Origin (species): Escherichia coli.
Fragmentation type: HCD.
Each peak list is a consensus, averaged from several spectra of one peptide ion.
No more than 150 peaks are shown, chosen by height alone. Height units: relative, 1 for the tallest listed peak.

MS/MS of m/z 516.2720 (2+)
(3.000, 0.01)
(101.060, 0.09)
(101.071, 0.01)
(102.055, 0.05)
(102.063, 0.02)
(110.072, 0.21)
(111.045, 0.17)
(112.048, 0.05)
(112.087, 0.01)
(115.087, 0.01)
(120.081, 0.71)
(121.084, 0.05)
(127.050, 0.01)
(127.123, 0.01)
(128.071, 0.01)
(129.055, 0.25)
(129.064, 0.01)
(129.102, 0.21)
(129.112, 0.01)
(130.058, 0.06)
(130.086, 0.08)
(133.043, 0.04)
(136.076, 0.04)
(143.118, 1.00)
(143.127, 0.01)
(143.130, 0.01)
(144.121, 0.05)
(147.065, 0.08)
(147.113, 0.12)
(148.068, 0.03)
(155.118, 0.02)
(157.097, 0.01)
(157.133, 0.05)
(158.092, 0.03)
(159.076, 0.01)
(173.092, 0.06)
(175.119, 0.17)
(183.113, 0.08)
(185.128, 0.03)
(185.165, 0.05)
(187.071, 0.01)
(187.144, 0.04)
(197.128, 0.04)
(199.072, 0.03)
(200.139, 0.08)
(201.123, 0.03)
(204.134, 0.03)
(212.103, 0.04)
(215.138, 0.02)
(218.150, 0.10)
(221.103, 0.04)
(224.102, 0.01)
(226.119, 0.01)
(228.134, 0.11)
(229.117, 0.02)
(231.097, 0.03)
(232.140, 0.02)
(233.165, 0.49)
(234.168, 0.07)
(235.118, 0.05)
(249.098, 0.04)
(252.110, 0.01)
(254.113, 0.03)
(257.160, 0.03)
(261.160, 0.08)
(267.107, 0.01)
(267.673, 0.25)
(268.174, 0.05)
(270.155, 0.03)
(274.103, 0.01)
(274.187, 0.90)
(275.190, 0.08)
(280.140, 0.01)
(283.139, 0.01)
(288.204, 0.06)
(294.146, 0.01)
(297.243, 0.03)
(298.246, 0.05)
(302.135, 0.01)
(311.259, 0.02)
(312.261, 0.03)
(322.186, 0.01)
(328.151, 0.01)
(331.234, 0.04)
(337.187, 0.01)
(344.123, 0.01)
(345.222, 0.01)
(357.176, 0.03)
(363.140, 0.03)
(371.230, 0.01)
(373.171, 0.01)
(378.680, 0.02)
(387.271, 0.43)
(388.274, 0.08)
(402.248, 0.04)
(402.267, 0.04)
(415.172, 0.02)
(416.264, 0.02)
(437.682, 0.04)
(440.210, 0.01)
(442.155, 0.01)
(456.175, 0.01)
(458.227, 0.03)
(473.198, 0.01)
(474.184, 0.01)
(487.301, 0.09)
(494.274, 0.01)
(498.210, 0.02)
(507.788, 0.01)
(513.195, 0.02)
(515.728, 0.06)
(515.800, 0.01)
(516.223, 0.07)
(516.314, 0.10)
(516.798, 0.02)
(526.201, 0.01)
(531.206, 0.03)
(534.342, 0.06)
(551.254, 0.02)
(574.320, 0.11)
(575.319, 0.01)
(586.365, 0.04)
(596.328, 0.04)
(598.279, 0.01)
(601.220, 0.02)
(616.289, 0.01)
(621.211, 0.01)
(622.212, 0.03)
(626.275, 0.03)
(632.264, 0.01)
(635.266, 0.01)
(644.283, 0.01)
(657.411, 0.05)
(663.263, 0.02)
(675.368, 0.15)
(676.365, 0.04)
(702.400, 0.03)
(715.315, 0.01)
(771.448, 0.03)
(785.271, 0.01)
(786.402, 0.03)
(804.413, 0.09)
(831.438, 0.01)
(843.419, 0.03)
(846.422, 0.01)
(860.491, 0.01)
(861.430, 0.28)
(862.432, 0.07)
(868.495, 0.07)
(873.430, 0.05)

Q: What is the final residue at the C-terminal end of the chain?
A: K, lysine.

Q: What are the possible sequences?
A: [Carbamidomethyl]-LGETGDAIAK
How sure: confident

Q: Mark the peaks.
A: 147.113 y1; 218.150 y2; 331.234 y3; 402.267 y4; 574.320 y6; 675.368 y7; 804.413 y8; 861.430 y9; 228.134 b2; 357.176 b3; 458.227 b4; 129.102 y1-H2O; 130.086 y1-NH3; 201.123 y2-NH3; 786.402 y8-H2O; 843.419 y9-H2O; 440.210 b4-H2O; 143.118 a1; 200.139 a2; 274.103 internal TGD; 102.055 imm(E); 144.121 a1 13C; 575.319 y6 13C; 676.365 y7 13C; 862.432 y9 13C

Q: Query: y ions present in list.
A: y1, y2, y3, y4, y6, y7, y8 and y9.